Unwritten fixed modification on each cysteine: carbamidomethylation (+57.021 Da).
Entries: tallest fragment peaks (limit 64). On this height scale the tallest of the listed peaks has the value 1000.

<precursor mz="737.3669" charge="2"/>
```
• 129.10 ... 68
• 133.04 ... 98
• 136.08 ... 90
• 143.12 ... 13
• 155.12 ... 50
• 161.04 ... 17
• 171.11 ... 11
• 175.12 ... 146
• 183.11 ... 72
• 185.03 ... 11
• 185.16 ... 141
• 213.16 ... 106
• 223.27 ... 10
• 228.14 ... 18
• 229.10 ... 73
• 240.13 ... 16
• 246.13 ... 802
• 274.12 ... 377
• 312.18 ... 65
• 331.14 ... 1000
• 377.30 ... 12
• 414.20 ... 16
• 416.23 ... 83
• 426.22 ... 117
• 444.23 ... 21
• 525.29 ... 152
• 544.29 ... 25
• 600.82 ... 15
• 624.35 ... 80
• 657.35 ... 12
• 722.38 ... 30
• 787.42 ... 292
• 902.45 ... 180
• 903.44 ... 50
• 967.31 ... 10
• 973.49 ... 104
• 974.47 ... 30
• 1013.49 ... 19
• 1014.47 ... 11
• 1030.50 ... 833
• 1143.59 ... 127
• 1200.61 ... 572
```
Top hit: CLGLGADYVVNHR [99%]
PTMs: only the fixed ones
Formula: C63H100N20O19S
Calculated mass: 1472.7194 Da
Error: -0.1 ppm
Share of listed intensity explained: 87%
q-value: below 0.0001
Protein match: Putative NAD-dependent alcohol dehydrogenase (adh4, A0A060HUC6)
Location: 211-223
Protein's organism: Nitrososphaera viennensis
Fragment assignments: 331.14 b3; 1030.50 y9; 246.13 a2; 1200.61 y11; 274.12 b2; 787.42 y6; 902.45 y7; 525.29 y4; 175.12 y1; 1143.59 y10; 426.22 y3; 973.49 y8; 133.04 a1; 136.08 Imm-Y; 416.23 a4; 624.35 y5; 312.18 y2; 444.23 b4; 1013.49 y9-NH3; 228.14 int. GLG; 600.82 y11^2; 143.12 int. LG-CO; 657.35 y12^2; 171.11 int. LG

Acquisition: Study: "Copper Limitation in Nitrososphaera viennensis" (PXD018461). The specimen is from Nitrososphaera viennensis EN76. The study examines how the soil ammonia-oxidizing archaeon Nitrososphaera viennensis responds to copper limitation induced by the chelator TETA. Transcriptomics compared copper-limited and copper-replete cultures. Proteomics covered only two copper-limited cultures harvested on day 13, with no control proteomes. Recorded for this sample: strain: EN76; material: cells; treatment: copper limitation (TETA chelator); time: 13 days; extract: TRIzol protein extract. The proteins were cleaved with trypsin. Mass spectrometer: Q Exactive Plus. Note that fragments of known charge are reported as if singly charged.